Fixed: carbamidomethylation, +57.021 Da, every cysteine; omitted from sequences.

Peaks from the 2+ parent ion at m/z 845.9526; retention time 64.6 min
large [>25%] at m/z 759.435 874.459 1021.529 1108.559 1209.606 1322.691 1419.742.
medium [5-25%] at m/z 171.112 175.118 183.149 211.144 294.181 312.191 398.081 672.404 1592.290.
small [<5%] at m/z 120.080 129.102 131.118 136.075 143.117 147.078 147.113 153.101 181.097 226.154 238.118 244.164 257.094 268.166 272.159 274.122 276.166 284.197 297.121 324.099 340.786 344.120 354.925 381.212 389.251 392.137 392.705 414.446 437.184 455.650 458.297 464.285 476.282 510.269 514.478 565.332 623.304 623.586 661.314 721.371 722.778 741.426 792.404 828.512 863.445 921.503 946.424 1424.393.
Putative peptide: LGTPLTSFDSPVSLTR
Confidence: very strong, 99%
Modified residues: none | Formula: C75H123N19O25 | Mass error: -1.8 ppm | Intensity explained: 84% | Bond coverage: 13 of 15 | Neutral mass: 1689.891 Da | Residues whose order the peaks leave open: L1-G2, P11-V12
Assignments:
mz,ion
120.080,F immonium
143.117,a2
153.101,b2-H2O
171.112,b2
175.118,y1
183.149,PL-CO internal
211.144,PL internal
244.164,a3
272.159,b3
276.166,y2
294.181,TPL-H2O internal
312.191,TPL internal
389.251,y3
464.285,b5-H2O
476.282,y4
565.332,b6-H2O
661.314,PLTSFD internal
672.404,y6
741.426,y7-H2O
759.435,y7
874.459,y8
1021.529,y9
1108.559,y10
1209.606,y11
1322.691,y12
1419.742,y13
Likely also present: LCYVALDFEQEM[+15.9949]GTAASSSALEK (3+, m/z 846.06): y1 147.113, b2 274.122, b3 437.184, y7 721.371, y8 792.404, y9 863.445

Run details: Sampled organism(s): Schistosoma mansoni. Sample conditions: material: esophageal fragment of adult worm; time: adult, 45 days after mouse infection. Proteolysis was carried out with trypsin. Instrument = Q Exactive HF.